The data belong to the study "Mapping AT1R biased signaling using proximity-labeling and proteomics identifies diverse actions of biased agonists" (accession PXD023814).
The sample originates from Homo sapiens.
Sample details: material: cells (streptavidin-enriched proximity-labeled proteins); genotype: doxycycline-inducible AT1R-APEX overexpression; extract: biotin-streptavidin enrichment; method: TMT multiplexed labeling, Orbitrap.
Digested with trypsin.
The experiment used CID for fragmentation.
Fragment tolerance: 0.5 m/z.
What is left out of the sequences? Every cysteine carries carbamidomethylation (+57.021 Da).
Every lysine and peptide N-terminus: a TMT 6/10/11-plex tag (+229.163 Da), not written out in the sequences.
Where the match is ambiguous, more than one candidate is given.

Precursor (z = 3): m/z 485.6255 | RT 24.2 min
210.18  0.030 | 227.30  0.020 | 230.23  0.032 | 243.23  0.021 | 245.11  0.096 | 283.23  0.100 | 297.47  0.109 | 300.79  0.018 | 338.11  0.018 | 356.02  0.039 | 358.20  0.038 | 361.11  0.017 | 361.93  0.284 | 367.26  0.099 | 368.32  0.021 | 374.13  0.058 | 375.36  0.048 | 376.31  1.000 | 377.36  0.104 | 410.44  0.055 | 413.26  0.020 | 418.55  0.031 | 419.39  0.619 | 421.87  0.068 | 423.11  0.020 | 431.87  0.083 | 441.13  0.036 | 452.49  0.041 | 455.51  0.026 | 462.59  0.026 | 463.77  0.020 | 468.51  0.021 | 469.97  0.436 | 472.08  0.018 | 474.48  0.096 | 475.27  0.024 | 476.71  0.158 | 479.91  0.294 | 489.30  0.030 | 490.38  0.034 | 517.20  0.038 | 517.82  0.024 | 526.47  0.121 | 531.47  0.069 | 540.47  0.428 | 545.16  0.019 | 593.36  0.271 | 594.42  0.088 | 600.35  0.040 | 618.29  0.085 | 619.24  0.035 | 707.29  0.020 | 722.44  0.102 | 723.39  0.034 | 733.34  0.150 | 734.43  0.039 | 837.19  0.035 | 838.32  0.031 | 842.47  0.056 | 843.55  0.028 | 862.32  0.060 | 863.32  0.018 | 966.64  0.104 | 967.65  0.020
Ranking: {"HIIEDEIK": "99%"}
PTMs: only the fixed ones
Formula: C60[13C]8H113N13[15N]2O19
Share of listed intensity explained: 63%
Bond coverage: 5 of 7
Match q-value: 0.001
Taxon: Homo sapiens
Observed mass: 1453.855 Da
Assignments:
245.11 → y2(2+)
297.47 → b3(2+)
361.93 → b4(2+)
367.26 → b1 or y4(2+)
376.31 → y1
377.36 → y1 13C
419.39 → b5(2+)
431.87 → y5(2+)
489.30 → y2
540.47 → b7(2+)
593.36 → b3
594.42 → b3 13C
600.35 → y3-18
618.29 → y3
619.24 → y3 13C
722.44 → b4
723.39 → b4 13C
733.34 → y4
734.43 → y4 13C
862.32 → y5
863.32 → y5 13C
966.64 → b6
967.65 → b6 13C